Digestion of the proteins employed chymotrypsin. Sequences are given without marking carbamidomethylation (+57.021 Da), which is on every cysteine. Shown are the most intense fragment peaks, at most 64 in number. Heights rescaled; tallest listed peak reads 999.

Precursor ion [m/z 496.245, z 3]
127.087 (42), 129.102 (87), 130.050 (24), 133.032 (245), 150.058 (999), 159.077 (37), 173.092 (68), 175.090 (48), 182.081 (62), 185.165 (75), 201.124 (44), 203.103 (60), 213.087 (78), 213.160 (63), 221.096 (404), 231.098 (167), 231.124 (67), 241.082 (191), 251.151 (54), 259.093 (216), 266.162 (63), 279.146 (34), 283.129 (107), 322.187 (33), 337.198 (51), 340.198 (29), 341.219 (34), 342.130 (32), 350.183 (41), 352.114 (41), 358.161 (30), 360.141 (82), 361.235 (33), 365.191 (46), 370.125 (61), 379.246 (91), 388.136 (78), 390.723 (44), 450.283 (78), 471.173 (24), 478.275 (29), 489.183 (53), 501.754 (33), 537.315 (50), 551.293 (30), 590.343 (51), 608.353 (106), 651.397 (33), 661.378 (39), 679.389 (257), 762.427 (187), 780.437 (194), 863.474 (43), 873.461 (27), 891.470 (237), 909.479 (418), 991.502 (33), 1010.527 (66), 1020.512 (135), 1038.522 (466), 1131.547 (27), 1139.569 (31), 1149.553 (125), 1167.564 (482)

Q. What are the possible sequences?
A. KHLASAATEEEVAM (prob. 99%)

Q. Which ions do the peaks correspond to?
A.
y1	150.058
internal AS	159.077
internal AT	173.092
internal TE-CO	203.103
internal TE-H2O	213.087
y2	221.096
internal TE	231.098
internal EE-H2O	241.082
internal HL	251.151
internal EE	259.093
b2	266.162
internal HLA	322.187
b7 2+	340.198
internal TEE-H2O	342.130
internal EEV	358.161
internal TEE	360.141
b3-H2O	361.235
internal EEE-H2O	370.125
b3	379.246
internal EEE	388.136
b8 2+	390.723
b4	450.283
internal TEEE	489.183
b5	537.315
b6-H2O	590.343
b6	608.353
a7	651.397
b7-H2O	661.378
b7	679.389
b8-H2O	762.427
b8	780.437
b9-H2O	891.470
b9	909.479
a10	1010.527
b10-H2O	1020.512
b10	1038.522
a11	1139.569
b11-H2O	1149.553
b11	1167.564

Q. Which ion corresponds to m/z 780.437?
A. The identity of the m/z 780.437 peak is b8: the first 8 residues (KHLASAAT), charge 1+.